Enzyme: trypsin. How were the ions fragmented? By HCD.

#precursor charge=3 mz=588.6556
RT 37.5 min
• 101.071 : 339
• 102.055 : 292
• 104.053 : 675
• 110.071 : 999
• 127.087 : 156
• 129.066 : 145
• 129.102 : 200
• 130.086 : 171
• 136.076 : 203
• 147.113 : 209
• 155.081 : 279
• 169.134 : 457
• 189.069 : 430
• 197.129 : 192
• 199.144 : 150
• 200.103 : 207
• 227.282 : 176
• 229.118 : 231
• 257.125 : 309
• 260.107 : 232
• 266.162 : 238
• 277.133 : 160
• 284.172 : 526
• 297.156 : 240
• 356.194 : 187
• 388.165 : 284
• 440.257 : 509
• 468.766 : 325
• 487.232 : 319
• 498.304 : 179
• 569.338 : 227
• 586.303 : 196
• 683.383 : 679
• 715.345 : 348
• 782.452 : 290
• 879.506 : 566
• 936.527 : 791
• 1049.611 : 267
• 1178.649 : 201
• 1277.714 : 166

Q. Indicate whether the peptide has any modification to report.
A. The answer is no.

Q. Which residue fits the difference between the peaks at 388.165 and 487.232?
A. The interval measures 99.067 and matches valine (V), residue mass 99.068.

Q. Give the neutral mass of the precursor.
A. 1762.945 Da, where the mass equals 3 times (m/z − 1.00728).

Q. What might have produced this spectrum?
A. {"MGAQVVELGPVNATIHK": "near certain"}

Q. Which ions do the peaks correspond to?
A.
- 101.07: imm. Q
- 102.06: imm. E
- 104.05: imm. M
- 110.07: imm. H
- 127.09: GP-CO internal
- 129.07: GA internal
- 129.10: y1-H2O+
- 130.09: y1-NH3+
- 147.11: y1+
- 155.08: GP internal
- 169.13: PV-CO internal
- 189.07: b2+
- 197.13: PV internal
- 199.14: VV internal
- 200.10: AQ internal
- 229.12: VE internal
- 257.13: GAQ internal
- 260.11: b3+
- 266.16: y2-H2O+
- 284.17: y2+
- 356.19: GAQV internal
- 388.17: b4+
- 440.26: y8++
- 468.77: y9++
- 487.23: b5+
- 498.30: y4+
- 569.34: y5+
- 586.30: b6+
- 683.38: y6+
- 715.35: b7+
- 782.45: y7+
- 879.51: y8+
- 936.53: y9+
- 1049.61: y10+
- 1178.65: y11+
- 1277.71: y12+

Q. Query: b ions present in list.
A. b2, b3, b4, b5, b6 and b7.

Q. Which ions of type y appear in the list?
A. y1, y2, y4, y5, y6, y7, y8, y9, y10, y11 and y12.

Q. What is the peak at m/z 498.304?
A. The peak at m/z 498.304 belongs to y4+, i.e. the last 4 residues (TIHK), charge 1+.